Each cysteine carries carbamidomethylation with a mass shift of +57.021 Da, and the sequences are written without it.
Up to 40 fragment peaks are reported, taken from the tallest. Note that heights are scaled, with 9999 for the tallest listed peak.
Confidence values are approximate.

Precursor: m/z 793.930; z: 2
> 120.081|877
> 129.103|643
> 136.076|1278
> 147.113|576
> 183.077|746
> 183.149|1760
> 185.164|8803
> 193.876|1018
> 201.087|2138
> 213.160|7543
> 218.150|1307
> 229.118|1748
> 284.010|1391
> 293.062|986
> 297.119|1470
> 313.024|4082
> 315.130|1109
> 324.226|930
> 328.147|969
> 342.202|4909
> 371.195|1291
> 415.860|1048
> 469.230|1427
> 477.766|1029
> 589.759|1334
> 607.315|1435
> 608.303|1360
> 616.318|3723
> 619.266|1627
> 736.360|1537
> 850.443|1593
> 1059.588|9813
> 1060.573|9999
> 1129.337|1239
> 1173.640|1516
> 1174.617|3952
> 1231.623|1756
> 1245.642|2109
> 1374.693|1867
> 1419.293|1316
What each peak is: y1 +K (147.113), y2 +A (218.150), y6 (607.315), y7 +E (736.360), y10 +PLL (1059.588), y11 +N[+0.9840] (1174.617), y12 +A (1245.642), y13 +E (1374.693), b2 +IV (213.160), b3 +E (342.202), y1-H2O (129.103), b6-NH3 (608.303), a2 (185.164), EA-H2O internal (183.077), EA internal (201.087), VE internal (229.118), PLL internal (324.226), F immonium (120.081)
Likeliest peptide: IVEAN[+0.9840]PLLEAFGNAK (50%); else IVEANPLLEAFGN[+0.9840]AK (40%)
The peaks do not settle the modification site.
From protein: Unconventional myosin-VI (MYO6, Q9UM54)
Residues: 182-196
Organism: Homo sapiens

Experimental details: In terms of species, the sample is from Homo sapiens. The proteins had been digested by trypsin. For these spectra the fragmentation method was HCD.